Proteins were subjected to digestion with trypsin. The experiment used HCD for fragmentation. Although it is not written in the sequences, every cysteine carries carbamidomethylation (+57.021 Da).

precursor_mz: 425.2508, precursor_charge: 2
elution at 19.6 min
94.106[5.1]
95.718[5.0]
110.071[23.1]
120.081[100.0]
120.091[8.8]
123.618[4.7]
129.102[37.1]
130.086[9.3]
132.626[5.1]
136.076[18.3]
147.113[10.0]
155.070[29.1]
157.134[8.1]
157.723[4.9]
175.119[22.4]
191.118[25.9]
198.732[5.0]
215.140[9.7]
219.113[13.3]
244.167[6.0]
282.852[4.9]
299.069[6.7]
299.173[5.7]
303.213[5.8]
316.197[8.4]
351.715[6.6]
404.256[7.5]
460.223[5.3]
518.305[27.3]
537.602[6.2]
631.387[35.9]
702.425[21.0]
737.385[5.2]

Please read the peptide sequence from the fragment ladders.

Given a precursor m/z of 425.2508 and a charge of 2+, the neutral mass equals 848.487 Da.

From a start of water plus a proton (19.018), the y ions read from the C-terminal end:
y1 175.119: +156.101 = R
y2 303.213: +128.094 = K
y3 404.256: +101.043 = T
y4 518.305: +114.049 = N
y5 631.387: +113.082 = L/I
y6 702.425: +71.038 = A
From: last y ion; to: whole peptide (MH+); difference: 147.07 = F

Answer: the peptide is FALNTKR, with calculated mass 848.487 Da. Caveat: nothing in these steps tells L from I.

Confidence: 99%
What each peak is:
m/z 120.081: imm F
m/z 631.387: y5
m/z 518.305: y4
m/z 191.118: a2
m/z 175.119: y1
m/z 702.425: y6
m/z 219.113: b2
m/z 316.197: y5++
m/z 404.256: y3
m/z 351.715: y6++
m/z 303.213: y2
m/z 299.173: int(ALN)